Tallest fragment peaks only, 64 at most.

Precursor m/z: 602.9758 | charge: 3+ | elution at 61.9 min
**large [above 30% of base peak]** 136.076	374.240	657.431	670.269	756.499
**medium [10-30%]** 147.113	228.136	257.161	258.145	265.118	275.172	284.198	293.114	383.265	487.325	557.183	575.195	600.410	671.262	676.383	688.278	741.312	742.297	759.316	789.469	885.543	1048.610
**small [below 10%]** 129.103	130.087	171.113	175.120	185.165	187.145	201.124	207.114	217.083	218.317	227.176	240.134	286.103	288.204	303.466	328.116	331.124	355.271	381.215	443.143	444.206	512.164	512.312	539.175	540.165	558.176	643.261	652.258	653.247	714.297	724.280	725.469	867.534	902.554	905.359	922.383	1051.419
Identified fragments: 147.11 (y1 +K) | 275.17 (y2 +Q) | 374.24 (y3 +V) | 487.33 (y4 +L) | 600.41 (y5 +L) | 657.43 (y6 +G) | 756.50 (y7 +V) | 885.54 (y8 +E) | 1048.61 (y9 +Y) | 575.20 (b5) | 688.28 (b6 +L) | 759.32 (b7 +A) | 922.38 (b8 +Y) | 1051.42 (b9 +E) | 129.10 (y1-H2O) | 130.09 (y1-NH3) | 257.16 (y2-H2O) | 258.15 (y2-NH3) | 867.53 (y8-H2O) | 328.12 (b3-H2O) | 443.14 (b4-H2O) | 557.18 (b5-H2O) | 670.27 (b6-H2O) | 741.31 (b7-H2O) | 742.30 (b7-NH3) | 905.36 (b8-NH3) | 217.08 (a2) | 171.11 (int. GL) | 227.18 (int. LL) | 228.14 (int. NL) | 265.12 (int. YE-CO) | 284.20 (int. GLL) | 293.11 (int. YE) | 331.12 (int. TDN) | 383.27 (int. VGLL) | 136.08 (imm(Y))
First choice: EDTDNLAYEVGLLVQK
Confidence: 99%
Matched intensity: 79% | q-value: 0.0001 | Protein: Phosphoacetylglucosamine mutase (nst, Q9VTZ4) | Taxon: Drosophila melanogaster | Measured neutral mass: 1805.906 Da | Order not fixed by the main ion series: E1-N5

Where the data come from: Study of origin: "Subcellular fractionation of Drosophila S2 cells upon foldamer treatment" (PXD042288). The biological source of the sample is Drosophila melanogaster. The sample: material: cultured cells; medium: Schneider's Drosophila medium; time: 48 h. Proteins were subjected to digestion with trypsin. Data were collected with HCD fragmentation on Q Exactive HF.